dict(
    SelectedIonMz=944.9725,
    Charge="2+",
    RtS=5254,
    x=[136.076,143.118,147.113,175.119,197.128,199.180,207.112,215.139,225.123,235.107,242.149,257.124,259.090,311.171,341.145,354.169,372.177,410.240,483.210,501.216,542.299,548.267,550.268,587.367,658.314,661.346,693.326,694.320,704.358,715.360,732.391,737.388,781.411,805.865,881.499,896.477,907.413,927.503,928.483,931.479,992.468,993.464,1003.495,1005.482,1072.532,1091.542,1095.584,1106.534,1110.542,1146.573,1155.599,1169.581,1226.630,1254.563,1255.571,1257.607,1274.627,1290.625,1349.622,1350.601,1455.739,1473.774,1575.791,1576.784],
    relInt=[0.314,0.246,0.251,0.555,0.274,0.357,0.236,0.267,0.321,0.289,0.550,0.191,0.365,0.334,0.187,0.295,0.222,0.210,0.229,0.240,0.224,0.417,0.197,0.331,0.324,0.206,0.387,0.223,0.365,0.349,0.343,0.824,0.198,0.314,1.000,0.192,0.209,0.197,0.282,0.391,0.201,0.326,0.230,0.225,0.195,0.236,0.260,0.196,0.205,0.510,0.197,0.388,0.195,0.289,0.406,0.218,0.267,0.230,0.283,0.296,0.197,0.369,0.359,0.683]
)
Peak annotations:
175.119: y1 +R
550.268: y4 +DIM(ox)
992.468: y8
1091.542: y9 +V
1290.625: y11 +AQ
242.149: b2 +LQ
1155.599: y10-CH4SO
1226.630: y11-CH4SO
1455.739: y13-CH4SO
225.123: b2-NH3
Best candidate: LQQTQAQVDEVVDIM(ox)R
Chance of being right: 0.85
Could also be: none of these (0.15)
Molecular formula: C78H133N23O29S; Calculated monoisotopic mass: 1887.9360 Da; Mass error: -3.0 ppm; Backbone bonds with an ion: 6 of 15; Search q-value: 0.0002; Organism: Mus musculus

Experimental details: Sampled organism(s): Mus musculus. Sample conditions: genotype: wild type. The digest was prepared with trypsin. The instrument in this experiment was Q Exactive Plus; ions were fragmented by HCD.